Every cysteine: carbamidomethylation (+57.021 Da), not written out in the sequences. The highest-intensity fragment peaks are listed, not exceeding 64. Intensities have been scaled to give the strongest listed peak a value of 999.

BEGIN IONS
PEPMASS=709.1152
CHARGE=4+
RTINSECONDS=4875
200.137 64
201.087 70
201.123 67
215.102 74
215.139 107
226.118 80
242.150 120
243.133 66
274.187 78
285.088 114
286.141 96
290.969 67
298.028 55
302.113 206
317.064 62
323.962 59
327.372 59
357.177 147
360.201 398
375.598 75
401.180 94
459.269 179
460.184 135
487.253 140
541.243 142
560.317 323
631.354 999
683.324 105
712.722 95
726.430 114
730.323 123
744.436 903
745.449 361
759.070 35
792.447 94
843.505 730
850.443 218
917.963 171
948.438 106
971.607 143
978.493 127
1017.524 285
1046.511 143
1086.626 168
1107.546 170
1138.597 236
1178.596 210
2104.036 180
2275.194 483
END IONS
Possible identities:
* GTWDVAAVAKDEFDLEDKVIATVGAGR (confidence 0.90)
Formula: C125H197N33O42 | Mass error: +0.8 ppm | Explained intensity: 67% | Bonds covered: 12 of 26 | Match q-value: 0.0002 | Species: Candida albicans | Precursor neutral mass: 2832.432 Da
Fragment assignments:
631.354  y7+
744.436  y8+
843.505  y9+
2275.194  y22+
360.201  y4+
560.317  y6+
1017.524  y19++
302.113  internal-WD
459.269  y5+
917.963  y17++
1086.626  y11+
357.177  internal-DVAA
971.607  y10+
541.243  b5-H2O+
460.184  b4+
242.150  internal-VAA
726.430  y8-H2O+
215.139  internal-LE-CO
286.141  internal-DVA
401.180  internal-WDV
215.102  internal-DV
201.123  internal-TV
243.133  internal-LE
759.070  y22+++

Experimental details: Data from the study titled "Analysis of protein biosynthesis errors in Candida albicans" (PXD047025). The sample under study is from Candida albicans. Experimental condition: strain: T0; genotype: wild type; material: cells; medium: YPD; time: exponential phase (OD 1.0-1.5). Enzymatic digestion was performed using trypsin. Mass spectrometer: Q Exactive.